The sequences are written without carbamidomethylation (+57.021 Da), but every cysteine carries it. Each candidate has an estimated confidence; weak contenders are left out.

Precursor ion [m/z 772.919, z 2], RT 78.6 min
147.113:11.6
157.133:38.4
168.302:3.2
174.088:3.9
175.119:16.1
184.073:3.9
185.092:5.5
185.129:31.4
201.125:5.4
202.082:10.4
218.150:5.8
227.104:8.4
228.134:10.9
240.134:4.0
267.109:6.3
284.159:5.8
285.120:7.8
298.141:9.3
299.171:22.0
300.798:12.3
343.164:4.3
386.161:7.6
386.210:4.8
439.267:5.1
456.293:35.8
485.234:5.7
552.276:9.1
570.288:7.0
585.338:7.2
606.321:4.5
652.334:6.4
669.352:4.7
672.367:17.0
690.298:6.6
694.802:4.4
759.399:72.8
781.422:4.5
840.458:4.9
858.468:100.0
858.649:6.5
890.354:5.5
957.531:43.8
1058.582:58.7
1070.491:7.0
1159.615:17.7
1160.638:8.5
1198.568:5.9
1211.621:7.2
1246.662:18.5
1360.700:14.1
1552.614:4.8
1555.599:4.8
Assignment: AINSTTVVSSEPLAR
Confidence: high
Other candidates: none
Modified residues: none; Chemical formula: C65H113N19O24; Intensity explained: 73%; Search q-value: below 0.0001; Precursor neutral mass: 1543.823 Da
Peak assignments: {"157.133": "a2+", "174.088": "int NS-CO", "175.119": "y1+", "184.073": "int NS-H2O", "185.129": "b2+", "201.125": "int TV", "202.082": "int NS", "227.104": "int EP", "228.134": "int IN", "299.171": "b3+", "439.267": "y4-NH3+", "456.293": "y4+", "570.288": "b6-H2O+", "585.338": "y5+", "669.352": "b7-H2O+", "672.367": "y6+", "759.399": "y7+", "840.458": "y8-H2O+", "858.468": "y8+", "957.531": "y9+", "1058.582": "y10+", "1246.662": "y12+", "1360.700": "y13+"}

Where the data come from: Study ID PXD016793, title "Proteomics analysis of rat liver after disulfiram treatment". Species: Rattus norvegicus. Protein cleavage by trypsin. Instrument: Q Exactive (fragmentation by HCD).